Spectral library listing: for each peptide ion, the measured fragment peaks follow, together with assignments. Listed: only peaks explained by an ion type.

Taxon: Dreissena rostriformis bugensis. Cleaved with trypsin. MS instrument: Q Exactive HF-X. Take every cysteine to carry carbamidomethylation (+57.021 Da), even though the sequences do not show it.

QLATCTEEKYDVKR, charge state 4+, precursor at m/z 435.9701
101.071  0.211 [a_1]
102.055  0.373 [immonium E]
133.043  0.273 [immonium C(cam)]
136.076  0.582 [immonium Y]
175.119  1.000 [y_1]
201.645  0.704 [y_3++]
214.155  0.165 [a_2]
295.176  0.192 [b_3-H2O]
303.214  0.504 [y_2]
396.223  0.180 [b_4-H2O]
402.280  0.282 [y_3]
517.316  0.248 [y_4]
524.773  0.208 [y_8-H2O++]
584.303  0.437 [y_9++]
664.318  0.422 [y_10++]
680.371  0.414 [y_5]
808.463  0.163 [y_6]
Posterior probability: 99%

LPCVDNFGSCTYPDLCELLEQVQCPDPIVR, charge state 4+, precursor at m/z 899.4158
120.081  0.135 [immonium F]
133.043  0.101 [immonium C(cam)]
136.075  0.574 [immonium Y]
175.119  0.140 [y_1]
213.087  0.195 [internal-PD]
274.187  0.080 [y_2]
290.080  0.079 [internal-CE]
326.170  0.108 [internal-PDL]
403.163  0.125 [internal-LCE]
484.323  1.000 [y_4]
486.201  0.089 [internal-PDLC]
615.240  0.185 [internal-PDLCE]
696.402  0.543 [y_6]
699.308  0.174 [b_6]
728.327  0.219 [internal-PDLCEL]
846.378  0.094 [b_7]
856.431  0.399 [y_7]
903.397  0.101 [b_8]
967.470  0.090 [y_8-NH3]
972.420  0.092 [b_9-H2O]
984.490  0.410 [y_8]
990.432  0.103 [b_9]
1083.556  0.188 [y_9]
1211.622  0.126 [y_10]
1233.500  0.148 [b_11-H2O]
1251.509  0.070 [b_11]
1340.661  0.132 [y_11]
1414.577  0.072 [b_12]
1453.746  0.081 [y_12]
Posterior probability: 98%